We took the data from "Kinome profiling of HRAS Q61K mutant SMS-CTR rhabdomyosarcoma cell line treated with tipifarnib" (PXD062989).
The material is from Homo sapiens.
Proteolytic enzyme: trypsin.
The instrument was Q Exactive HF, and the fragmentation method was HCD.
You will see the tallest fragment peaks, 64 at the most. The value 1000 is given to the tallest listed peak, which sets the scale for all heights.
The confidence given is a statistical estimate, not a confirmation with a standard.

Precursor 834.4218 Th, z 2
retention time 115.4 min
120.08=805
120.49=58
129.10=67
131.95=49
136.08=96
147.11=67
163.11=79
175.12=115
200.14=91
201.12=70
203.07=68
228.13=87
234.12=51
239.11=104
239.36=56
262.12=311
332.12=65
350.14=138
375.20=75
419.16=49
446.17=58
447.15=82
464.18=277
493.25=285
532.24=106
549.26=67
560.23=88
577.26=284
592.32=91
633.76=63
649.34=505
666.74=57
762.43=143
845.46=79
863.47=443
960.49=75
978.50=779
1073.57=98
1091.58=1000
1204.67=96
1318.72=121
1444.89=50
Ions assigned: 175.12: y1 +R, 493.25: y5, 592.32: y6 +V, 649.34: y7 +G, 762.43: y8 +L, 863.47: y9 +T, 978.50: y10 +D, 1091.58: y11 +I, 1204.67: y12 +I, 1318.72: y13 +N, 203.07: b2 +SD, 350.14: b3 +F, 464.18: b4 +N, 577.26: b5 +I, 845.46: y9-H2O, 960.49: y10-H2O, 1073.57: y11-H2O, 332.12: b3-H2O, 446.17: b4-H2O, 447.15: b4-NH3, 560.23: b5-NH3, 549.26: a5, 200.14: internal NI-CO, 228.13: internal NI, 234.12: internal FN-CO, 262.12: internal FN, 375.20: internal FNI, 120.08: imm. F
First choice: SDFNIIDTLGVGGFGR (almost certain)
Chemical formula: C74H114N20O24 | Calculated monoisotopic mass: 1666.8315 Da | Error: -1.5 ppm | Share of listed intensity explained: 87% | Species: Homo sapiens | Observed mass: 1666.829 Da | Residues the ladder does not order: S1-D2, G12-G15